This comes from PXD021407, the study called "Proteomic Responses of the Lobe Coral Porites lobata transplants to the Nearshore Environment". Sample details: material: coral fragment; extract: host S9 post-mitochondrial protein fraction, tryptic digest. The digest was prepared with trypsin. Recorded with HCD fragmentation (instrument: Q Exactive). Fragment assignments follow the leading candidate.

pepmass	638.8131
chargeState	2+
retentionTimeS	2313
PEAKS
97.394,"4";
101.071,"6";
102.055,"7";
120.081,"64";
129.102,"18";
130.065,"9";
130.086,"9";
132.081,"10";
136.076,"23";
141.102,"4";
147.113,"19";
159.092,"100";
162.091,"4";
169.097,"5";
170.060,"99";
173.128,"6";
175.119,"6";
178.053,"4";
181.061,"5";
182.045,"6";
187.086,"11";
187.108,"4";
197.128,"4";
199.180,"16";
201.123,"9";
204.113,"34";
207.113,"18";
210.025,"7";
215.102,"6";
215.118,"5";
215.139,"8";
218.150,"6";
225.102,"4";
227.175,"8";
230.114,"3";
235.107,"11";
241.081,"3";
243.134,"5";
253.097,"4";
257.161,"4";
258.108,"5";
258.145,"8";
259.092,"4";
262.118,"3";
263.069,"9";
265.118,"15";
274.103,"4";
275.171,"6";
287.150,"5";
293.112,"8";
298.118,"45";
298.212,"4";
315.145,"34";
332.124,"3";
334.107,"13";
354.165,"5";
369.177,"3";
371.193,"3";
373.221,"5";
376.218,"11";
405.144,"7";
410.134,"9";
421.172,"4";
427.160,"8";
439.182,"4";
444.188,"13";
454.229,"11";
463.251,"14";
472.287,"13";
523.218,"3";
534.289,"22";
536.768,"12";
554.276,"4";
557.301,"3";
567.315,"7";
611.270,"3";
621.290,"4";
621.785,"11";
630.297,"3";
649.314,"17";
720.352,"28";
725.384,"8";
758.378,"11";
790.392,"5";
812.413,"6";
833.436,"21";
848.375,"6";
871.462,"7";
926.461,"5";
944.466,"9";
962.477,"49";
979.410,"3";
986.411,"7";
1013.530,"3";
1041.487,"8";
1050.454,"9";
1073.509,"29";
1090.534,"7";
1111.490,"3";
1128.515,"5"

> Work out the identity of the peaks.
  147.113 y1
  275.171 y2
  376.218 y3
  463.251 y4
  534.289 y5
  649.314 y6
  720.352 y7
  833.436 y8
  962.477 y9
  1090.534 y10
  315.145 b2
  444.188 b3
  129.102 y1-H2O
  130.086 y1-NH3
  257.161 y2-H2O
  258.145 y2-NH3
  944.466 y9-H2O
  1073.509 y10-NH3
  536.768 y10-H2O^2
  298.118 b2-NH3
  427.160 b3-NH3
  287.150 a2
  630.297 precursor-NH3^2
  258.108 int. ADA
  274.103 int. DAS
  371.193 int. QEL
  101.071 immonium Q
  102.055 immonium E
  159.092 immonium W

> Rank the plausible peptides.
{"WQELADASTQK": "very strong, 99%"}